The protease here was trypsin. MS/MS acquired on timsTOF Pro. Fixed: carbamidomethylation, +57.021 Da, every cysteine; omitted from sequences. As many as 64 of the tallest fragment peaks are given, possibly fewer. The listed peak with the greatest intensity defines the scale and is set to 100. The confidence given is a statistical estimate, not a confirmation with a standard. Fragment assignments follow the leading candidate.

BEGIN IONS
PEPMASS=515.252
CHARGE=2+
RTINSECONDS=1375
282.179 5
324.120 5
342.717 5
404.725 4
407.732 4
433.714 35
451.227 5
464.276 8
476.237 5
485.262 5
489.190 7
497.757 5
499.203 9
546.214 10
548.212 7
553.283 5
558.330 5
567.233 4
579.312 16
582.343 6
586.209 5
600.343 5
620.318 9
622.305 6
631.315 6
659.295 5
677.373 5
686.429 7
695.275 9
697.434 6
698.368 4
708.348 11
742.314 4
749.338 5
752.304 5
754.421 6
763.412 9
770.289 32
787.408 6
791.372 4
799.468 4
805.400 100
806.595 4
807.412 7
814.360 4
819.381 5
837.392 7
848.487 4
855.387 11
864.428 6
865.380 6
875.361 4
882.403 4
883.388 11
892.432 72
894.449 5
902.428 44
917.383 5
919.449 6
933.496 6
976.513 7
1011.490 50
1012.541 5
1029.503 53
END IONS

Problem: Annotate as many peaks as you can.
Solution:
489.190	internal PEDF
546.214	internal PEDFG
579.312	y(5)
659.295	internal PEDFGI
695.275	b(6)-18
708.348	y(6)
805.400	y(7)
855.387	a(8)
865.380	b(8)-18
883.388	b(8)
892.432	y(8)

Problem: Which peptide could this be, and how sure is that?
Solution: HSPEDFGIK
Estimated confidence: high

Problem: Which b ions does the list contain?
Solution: b8.